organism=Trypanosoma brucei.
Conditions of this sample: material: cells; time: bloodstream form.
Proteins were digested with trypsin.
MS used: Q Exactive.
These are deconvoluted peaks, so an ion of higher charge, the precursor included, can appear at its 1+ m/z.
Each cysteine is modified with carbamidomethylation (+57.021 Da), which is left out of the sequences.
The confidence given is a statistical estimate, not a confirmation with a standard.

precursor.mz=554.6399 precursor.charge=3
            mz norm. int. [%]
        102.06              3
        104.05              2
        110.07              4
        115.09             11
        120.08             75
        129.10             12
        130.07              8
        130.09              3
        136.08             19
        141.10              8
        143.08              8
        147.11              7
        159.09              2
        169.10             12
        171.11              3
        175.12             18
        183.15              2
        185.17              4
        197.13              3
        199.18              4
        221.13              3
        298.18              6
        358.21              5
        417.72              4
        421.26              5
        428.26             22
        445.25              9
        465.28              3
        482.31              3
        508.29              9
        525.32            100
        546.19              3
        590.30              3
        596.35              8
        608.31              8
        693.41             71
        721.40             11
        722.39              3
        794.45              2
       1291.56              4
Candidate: SPLFYLFTPAPPGVR - 0.99
PTMs: none; Cleavages seen: 10 of 14; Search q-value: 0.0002; Protein match: Uncharacterized protein (Tb09.211.3780, Q38DD1); Position in protein: 337-351; Protein's organism: Trypanosoma brucei; Precursor neutral mass: 1660.898 Da
Peaks accounted for: 120.08 [imm(F)], 136.08 [imm(Y)], 141.10 [internal PA-CO], 169.10 [internal PA], 175.12 [y1], 298.18 [b3], 358.21 [internal PLF], 428.26 [y4], 445.25 [b4], 508.29 [y5-NH3], 525.32 [y5], 590.30 [b5-H2O], 596.35 [y6], 608.31 [b5], 693.41 [y7], 721.40 [b6], 794.45 [y8]